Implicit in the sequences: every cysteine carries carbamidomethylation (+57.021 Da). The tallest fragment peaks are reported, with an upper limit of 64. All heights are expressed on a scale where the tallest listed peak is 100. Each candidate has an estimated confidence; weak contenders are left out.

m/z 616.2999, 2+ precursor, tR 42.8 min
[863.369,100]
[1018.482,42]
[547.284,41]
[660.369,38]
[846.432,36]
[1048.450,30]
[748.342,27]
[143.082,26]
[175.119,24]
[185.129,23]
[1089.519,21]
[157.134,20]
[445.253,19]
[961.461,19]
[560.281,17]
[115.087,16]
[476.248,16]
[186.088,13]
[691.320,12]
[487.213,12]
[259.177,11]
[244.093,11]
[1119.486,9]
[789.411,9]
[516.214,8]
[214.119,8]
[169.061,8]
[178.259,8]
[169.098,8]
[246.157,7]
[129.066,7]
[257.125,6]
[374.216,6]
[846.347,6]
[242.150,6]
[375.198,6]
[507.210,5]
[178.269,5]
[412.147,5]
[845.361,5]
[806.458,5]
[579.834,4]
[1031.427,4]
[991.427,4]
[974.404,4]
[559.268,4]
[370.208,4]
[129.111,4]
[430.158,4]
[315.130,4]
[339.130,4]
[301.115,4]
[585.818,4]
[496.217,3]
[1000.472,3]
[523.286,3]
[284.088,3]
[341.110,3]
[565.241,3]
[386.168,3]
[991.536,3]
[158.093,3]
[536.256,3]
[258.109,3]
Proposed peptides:
- AAAGDGEIATAER (99%)
PTMs: none
Theoretical neutral mass: 1230.5840 Da
Precursor mass error: +1.0 ppm
Explained intensity: 49%
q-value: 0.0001
Protein match: DNA polymerase III delta prime subunit protein (holB, Q2K894)
Position in protein: 291-303
Taxon: Rhizobium etli
Observed mass: 1230.585 Da
Stretches of unproven order: A11-E12
Fragment matches:
m/z 175.119: y1
m/z 375.198: y3
m/z 476.248: y4
m/z 547.284: y5
m/z 660.369: y6
m/z 789.411: y7
m/z 846.432: y8
m/z 961.461: y9
m/z 1018.482: y10
m/z 1089.519: y11
m/z 143.082: b2
m/z 214.119: b3
m/z 386.168: b5
m/z 158.093: y1-17
m/z 1000.472: y10-18
m/z 536.256: y11-18(2+)
m/z 115.087: a2
m/z 129.066: int(AG)
m/z 157.134: int(IA-28)
m/z 185.129: int(IA)
m/z 244.093: int(AGD)
m/z 301.115: int(AGDG)
m/z 315.130: int(AAGD)

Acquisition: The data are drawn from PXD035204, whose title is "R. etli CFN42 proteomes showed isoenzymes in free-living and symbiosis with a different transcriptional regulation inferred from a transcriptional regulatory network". Origin (species): Rhizobium etli CFN 42. Conditions of this sample: strain: CFN42; material: free-living cells; setting: free-living culture; time: 6 h growth; medium: minimal medium with ammonium chloride and succinate. The digest was prepared with trypsin. MS instrument: LTQ | fragmentation: HCD.